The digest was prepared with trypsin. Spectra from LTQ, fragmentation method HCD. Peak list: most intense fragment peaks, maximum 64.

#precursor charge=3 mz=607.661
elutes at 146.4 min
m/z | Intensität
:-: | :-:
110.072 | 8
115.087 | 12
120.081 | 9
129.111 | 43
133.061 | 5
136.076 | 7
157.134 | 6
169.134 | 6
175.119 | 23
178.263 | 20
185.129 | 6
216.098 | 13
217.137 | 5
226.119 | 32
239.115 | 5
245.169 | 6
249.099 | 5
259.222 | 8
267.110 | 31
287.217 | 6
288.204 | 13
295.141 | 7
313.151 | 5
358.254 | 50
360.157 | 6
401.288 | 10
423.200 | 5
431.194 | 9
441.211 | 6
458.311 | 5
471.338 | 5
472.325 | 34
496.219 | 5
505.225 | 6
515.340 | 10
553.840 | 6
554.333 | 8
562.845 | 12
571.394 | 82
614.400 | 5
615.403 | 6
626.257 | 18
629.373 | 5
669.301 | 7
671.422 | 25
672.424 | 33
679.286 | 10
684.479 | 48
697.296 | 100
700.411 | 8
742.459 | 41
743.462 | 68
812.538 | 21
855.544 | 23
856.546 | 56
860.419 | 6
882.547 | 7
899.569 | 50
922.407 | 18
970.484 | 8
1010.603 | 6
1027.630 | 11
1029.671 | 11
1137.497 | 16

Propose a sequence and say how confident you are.
HEPFDAPQSQIVALLR
Assignment confidence: 0.99

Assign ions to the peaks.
{"697.296": "b6", "571.394": "y5", "899.569": "y8", "684.479": "y6", "472.325": "y4", "226.119": "int. PQ", "267.110": "b2", "175.119": "y1", "812.538": "y7", "626.257": "b5", "922.407": "b8", "1137.497": "b10", "216.098": "int. QS", "288.204": "y2", "562.845": "y10(2+)", "1027.630": "y9", "401.288": "y3", "679.286": "b6-H2O", "431.194": "int. PFDA", "120.081": "imm F", "554.333": "y10-NH3(2+)", "110.072": "imm H", "669.301": "a6", "882.547": "y8-NH3", "295.141": "int. PQS-H2O", "441.211": "int. PQSQ", "553.840": "y10-H2O(2+)", "505.225": "b9(2+)", "157.134": "int. AL-CO", "360.157": "int. PFD", "1010.603": "y9-NH3", "185.129": "int. AL", "313.151": "int. PQS", "239.115": "a2", "249.099": "b2-H2O", "496.219": "b9-H2O(2+)"}

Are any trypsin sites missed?
Missed sites: 0.

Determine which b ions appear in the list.
b2, b5, b6, b8, b9 and b10.

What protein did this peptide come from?
Plasmid partitioning protein RepAe (repAe, Q2JZZ2), residues 307 to 322.